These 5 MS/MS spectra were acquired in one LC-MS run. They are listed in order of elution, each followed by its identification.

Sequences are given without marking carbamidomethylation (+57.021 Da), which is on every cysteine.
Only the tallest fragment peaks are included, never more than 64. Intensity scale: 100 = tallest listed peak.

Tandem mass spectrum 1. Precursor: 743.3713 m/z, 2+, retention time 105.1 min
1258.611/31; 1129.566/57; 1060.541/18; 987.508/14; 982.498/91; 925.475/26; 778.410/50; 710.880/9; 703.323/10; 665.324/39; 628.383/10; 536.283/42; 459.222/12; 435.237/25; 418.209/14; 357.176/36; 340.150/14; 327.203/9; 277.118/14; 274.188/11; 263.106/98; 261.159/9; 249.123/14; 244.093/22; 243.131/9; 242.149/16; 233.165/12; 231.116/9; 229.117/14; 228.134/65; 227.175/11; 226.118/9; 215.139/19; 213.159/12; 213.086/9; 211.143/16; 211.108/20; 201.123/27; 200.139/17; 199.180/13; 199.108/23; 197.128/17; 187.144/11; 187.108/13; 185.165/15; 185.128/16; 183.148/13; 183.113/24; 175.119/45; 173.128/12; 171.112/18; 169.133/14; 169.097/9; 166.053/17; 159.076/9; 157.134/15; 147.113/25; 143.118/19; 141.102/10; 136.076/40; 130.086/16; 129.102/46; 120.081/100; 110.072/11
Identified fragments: 175.119 y1 +R; 435.237 y3 +PY; 536.283 y4 +T; 665.324 y5 +E; 778.410 y6 +L; 925.475 y7 +F; 982.498 y8 +G; 1129.566 y9 +F; 1258.611 y10 +E; 228.134 b2 +LN; 357.176 b3 +E; 418.209 y3-NH3; 211.108 b2-NH3; 340.150 b3-NH3; 200.139 a2; 171.112 int. TP-CO; 199.108 int. TP; 233.165 int. FL-CO; 244.093 int. NE; 249.123 int. EF-CO; 261.159 int. FL; 277.118 int. EF; 120.081 immonium F; 136.076 immonium Y
Top candidate: LNEFGFLETPYR
Confidence: 0.99
Formula: C70H100N16O20
Calculated mass: 1484.7300 Da
Precursor error: -1.3 ppm
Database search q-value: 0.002

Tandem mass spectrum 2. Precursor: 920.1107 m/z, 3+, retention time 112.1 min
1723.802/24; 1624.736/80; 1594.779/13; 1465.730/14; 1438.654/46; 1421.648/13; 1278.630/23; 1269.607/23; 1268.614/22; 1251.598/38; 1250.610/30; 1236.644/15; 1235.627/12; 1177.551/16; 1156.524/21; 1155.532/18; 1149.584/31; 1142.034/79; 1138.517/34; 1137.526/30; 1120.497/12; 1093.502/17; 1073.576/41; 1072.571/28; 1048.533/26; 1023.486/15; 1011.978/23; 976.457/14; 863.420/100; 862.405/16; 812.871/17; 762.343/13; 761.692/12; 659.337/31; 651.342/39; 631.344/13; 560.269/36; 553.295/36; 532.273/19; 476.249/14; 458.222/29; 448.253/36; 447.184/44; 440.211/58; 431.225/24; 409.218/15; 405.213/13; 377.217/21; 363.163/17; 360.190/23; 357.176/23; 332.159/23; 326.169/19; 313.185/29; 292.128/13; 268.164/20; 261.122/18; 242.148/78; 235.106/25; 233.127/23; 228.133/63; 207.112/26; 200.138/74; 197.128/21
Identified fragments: 409.218 y3 +YAR; 651.342 y5 +LE; 863.420 y7 +PD; 1048.533 y9 +GK; 1149.584 y10 +T; 1278.630 y11 +E; 1438.654 y12 +C; 1624.736 y13 +W; 812.871 y13++; 1723.802 y14 +V; 862.405 y14++; 976.457 y16++ +DL; 1011.978 y17++ +A; 1093.502 y18++ +Y; 1142.034 y19++ +P; 1177.551 y20++ +A; 242.148 b3 +GLA; 405.213 b4 +Y; 476.249 b5 +A; 261.122 y4-NH3++; 377.217 a4; 448.253 a5; 326.169 int. PDL; 332.159 int. YAP; 447.184 int. PYAD; 560.269 int. PYADL; 659.337 int. PYADLV
Top candidate: GLAYAPYADLVWCETGKPDLEYAR
Confidence: 0.99
Formula: C126H184N30O38S
Calculated mass: 2757.3109 Da
Precursor error: -0.2 ppm
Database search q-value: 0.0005

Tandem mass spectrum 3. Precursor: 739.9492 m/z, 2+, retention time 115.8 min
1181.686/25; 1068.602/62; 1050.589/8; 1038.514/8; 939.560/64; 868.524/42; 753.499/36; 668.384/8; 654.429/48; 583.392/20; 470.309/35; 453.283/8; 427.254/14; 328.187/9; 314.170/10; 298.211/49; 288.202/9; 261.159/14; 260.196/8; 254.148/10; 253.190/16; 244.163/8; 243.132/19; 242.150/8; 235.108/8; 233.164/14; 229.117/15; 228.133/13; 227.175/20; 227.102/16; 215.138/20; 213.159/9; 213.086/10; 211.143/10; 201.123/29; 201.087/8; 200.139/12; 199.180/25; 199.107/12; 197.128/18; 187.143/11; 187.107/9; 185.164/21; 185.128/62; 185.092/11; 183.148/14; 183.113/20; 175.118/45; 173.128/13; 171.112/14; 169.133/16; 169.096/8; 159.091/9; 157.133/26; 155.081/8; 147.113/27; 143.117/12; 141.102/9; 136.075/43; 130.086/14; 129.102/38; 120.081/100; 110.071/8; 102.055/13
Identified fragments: 175.118 y1 +R; 470.309 y4 +PVV; 583.392 y5 +L; 654.429 y6 +A; 753.499 y7 +V; 868.524 y8 +D; 939.560 y9 +A; 1068.602 y10 +E; 1181.686 y11 +L; 185.128 b2 +IA; 298.211 b3 +L; 453.283 y4-NH3; 1050.589 y10-H2O; 157.133 a2; 143.117 int. VA-CO; 169.133 int. PV-CO; 171.112 int. VA; 183.148 int. LP-CO; 197.128 int. PV; 199.180 int. LL-CO; 201.087 int. EA; 211.143 int. LP; 215.138 int. LE-CO; 227.175 int. LL; 243.132 int. LE; 314.170 int. LEA; 427.254 int. ALLE; 102.055 immonium E
Top candidate: IALLEADVALPVVR
Confidence: 0.99
Formula: C68H119N17O19
Calculated mass: 1477.8868 Da
Precursor error: -2.0 ppm
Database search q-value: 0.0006

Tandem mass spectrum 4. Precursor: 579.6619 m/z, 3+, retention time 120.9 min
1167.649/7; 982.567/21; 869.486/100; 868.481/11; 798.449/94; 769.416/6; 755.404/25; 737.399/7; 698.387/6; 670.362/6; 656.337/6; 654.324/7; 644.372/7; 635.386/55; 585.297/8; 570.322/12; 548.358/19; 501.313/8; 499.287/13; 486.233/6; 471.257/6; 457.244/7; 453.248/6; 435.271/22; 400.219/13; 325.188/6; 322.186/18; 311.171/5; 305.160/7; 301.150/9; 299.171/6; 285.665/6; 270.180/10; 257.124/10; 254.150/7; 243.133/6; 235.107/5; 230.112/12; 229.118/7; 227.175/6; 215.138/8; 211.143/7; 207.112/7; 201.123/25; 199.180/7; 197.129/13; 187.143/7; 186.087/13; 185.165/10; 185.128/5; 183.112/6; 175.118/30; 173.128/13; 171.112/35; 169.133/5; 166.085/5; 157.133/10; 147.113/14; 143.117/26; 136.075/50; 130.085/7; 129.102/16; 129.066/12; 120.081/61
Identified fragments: 175.118 y1 +R; 322.186 y2 +F; 435.271 y3 +L; 548.358 y4 +L; 635.386 y5 +S; 798.449 y6 +Y; 869.486 y7 +A; 982.567 y8 +I; 1167.649 y10 +GQ; 171.112 b2 +VA; 270.180 b3 +V; 499.287 b6 +TGA; 570.322 b7 +A; 755.404 b9 +GQ; 868.481 b10 +I; 305.160 y2-NH3; 737.399 b9-H2O; 143.117 a2; 129.066 int. GA; 157.133 int. IA-CO; 173.128 int. VT-CO; 183.112 int. VT-H2O; 185.128 int. IA; 186.087 int. GQ; 199.180 int. LL-CO; 201.123 int. VT; 207.112 int. AY-CO; 227.175 int. LL; 230.112 int. TGA; 235.107 int. AY; 257.124 int. AGQ; 299.171 int. GQI; 301.150 int. TGAA; 120.081 immonium F; 136.075 immonium Y
Top candidate: VAVTGAAGQIAYSLLFR
Confidence: 0.99
Formula: C80H129N21O22
Calculated mass: 1735.9621 Da
Precursor error: +1.0 ppm
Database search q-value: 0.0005

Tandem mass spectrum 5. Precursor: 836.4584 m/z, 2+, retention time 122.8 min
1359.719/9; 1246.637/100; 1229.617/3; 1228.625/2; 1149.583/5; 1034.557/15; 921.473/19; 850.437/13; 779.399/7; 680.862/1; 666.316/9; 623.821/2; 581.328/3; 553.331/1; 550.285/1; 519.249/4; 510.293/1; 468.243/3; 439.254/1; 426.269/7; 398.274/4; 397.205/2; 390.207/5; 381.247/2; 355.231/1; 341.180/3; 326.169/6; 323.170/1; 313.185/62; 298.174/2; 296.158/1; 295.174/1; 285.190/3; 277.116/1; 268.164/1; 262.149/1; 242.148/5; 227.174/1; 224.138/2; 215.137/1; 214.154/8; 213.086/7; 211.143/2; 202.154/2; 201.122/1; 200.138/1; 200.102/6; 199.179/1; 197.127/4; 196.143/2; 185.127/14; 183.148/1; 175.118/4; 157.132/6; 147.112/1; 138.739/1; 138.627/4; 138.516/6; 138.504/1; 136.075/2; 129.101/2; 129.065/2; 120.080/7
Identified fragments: 175.118 y1 +R; 262.149 y2 +S; 390.207 y3 +Q; 519.249 y4 +E; 666.316 y5 +F; 779.399 y6 +L; 850.437 y7 +A; 921.473 y8 +A; 1034.557 y9 +I; 1149.583 y10 +D; 1246.637 y11 +P; 623.821 y11++; 1359.719 y12 +L; 185.127 b2 +LA; 313.185 b3 +Q; 426.269 b4 +L; 1228.625 y11-H2O; 1229.617 y11-NH3; 295.174 b3-H2O; 296.158 b3-NH3; 157.132 a2; 285.190 a3; 398.274 a4; 183.148 int. LP-CO; 200.102 int. AQ; 211.143 int. LP; 213.086 int. PD; 214.154 int. QL-CO; 242.148 int. QL; 277.116 int. FE; 326.169 int. LPD; 397.205 int. PDIA; 439.254 int. LPDI; 468.243 int. PDIAA; 581.328 int. PDIAAL; 120.080 immonium F
Top candidate: LAQLPDIAALFEQSR
Confidence: 0.99
Formula: C75H122N20O23
Calculated mass: 1670.8992 Da
Precursor error: +1.8 ppm
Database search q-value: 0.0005

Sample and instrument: Cleaved with trypsin. Note that the data were acquired on Q Exactive Plus with HCD fragmentation.